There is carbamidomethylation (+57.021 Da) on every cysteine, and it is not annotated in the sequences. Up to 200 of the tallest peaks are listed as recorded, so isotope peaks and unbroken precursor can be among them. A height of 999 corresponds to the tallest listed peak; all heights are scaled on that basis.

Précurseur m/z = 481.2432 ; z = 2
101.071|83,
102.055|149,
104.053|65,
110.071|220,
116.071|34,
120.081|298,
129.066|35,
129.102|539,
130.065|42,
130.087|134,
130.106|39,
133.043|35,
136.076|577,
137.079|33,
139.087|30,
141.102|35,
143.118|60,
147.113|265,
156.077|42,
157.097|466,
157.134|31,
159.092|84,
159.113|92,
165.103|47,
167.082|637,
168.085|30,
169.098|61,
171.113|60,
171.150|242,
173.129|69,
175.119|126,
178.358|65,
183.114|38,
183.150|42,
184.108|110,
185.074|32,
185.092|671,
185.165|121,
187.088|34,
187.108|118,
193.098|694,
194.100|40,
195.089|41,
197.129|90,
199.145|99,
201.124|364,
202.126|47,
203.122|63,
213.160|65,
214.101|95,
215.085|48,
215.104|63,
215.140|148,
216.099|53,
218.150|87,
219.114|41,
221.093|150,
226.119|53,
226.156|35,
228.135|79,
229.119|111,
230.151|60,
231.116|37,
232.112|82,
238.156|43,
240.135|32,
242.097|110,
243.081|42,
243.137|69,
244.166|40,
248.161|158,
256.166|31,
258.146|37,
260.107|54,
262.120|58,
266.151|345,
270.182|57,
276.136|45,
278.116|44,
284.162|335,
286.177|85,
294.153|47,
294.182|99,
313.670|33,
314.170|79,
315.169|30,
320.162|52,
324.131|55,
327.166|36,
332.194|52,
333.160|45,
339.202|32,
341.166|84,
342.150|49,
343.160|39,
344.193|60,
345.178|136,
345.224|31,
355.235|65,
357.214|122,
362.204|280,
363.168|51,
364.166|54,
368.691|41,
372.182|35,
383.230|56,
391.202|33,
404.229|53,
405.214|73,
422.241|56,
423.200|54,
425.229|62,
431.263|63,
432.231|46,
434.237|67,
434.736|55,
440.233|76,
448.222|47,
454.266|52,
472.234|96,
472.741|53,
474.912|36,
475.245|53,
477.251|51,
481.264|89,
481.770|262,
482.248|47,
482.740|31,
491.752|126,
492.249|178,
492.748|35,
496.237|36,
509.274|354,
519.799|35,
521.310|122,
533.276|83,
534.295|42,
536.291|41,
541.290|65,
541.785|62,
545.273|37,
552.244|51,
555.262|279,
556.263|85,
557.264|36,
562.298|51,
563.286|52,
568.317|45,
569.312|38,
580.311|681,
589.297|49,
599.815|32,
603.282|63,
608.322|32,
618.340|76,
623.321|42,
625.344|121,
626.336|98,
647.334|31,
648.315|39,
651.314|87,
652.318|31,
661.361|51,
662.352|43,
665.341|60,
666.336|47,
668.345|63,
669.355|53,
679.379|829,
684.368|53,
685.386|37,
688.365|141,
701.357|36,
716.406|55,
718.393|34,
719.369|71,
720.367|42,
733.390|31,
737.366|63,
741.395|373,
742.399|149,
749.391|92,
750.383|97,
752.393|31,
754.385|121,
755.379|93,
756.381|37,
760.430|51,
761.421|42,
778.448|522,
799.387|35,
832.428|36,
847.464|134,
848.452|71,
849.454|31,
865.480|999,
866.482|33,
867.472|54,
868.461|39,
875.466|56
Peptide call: GYGYVQFK (very strong, 99%)
Modified residues: none | Molecular formula: C47H64N10O12 | Monoisotopic mass: 960.4705 Da | Intensity explained: 19% | Bond coverage: 6 of 7 | Stretches of unproven order: G1-Y2
Interpreted peaks: y(1)+ at 147.113 | y(2)+ at 294.182 | y(3)+ at 422.241 | y(4)+ at 521.310 | y(5)+ at 684.368 | y(6)+ at 741.395 | b(2)+ at 221.093 | b(3)+ at 278.116 | y(1)-H2O+ at 129.102 | y(1)-NH3+ at 130.087 | y(3)-H2O+ at 404.229 | y(3)-NH3+ at 405.214 | a(2)+ at 193.098 | p-H2O++ at 472.234 | imm. Q at 101.071 | imm. F at 120.081 | imm. Y at 136.076 | y(1)-H2O+ isotope at 130.106 | imm. Y isotope at 137.079 | a(2)+ isotope at 194.100 | p-H2O++ isotope at 472.741 | y(6)+ isotope at 742.399
Another precursor seems to contribute: QMVVDIEGHVNKA, charge 3, m/z 480.58; its peaks: y(2)+ at 218.150 | b(2)+ at 260.107 | y(3)+ at 332.194 | y(4)+ at 431.263 | y(6)+ at 625.344 | y(7)+ at 754.385 | y(8)+ at 867.472

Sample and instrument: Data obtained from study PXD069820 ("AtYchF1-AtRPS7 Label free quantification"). Sample species: Arabidopsis thaliana. Label-free proteomics of Arabidopsis seedlings overexpressing AtYchF1 or AtRPS7 in their respective knockdown mutant backgrounds. Lines expressing interaction-deficient mutant forms are included to assess the functional significance of the YchF1–RPS7 interaction, with Columbia wild type as a control. Sample conditions: material: whole seedlings; time: 11 days old. Protease used: trypsin. The peptide ions were fragmented by HCD; the mass spectrometer was Orbitrap Fusion Lumos.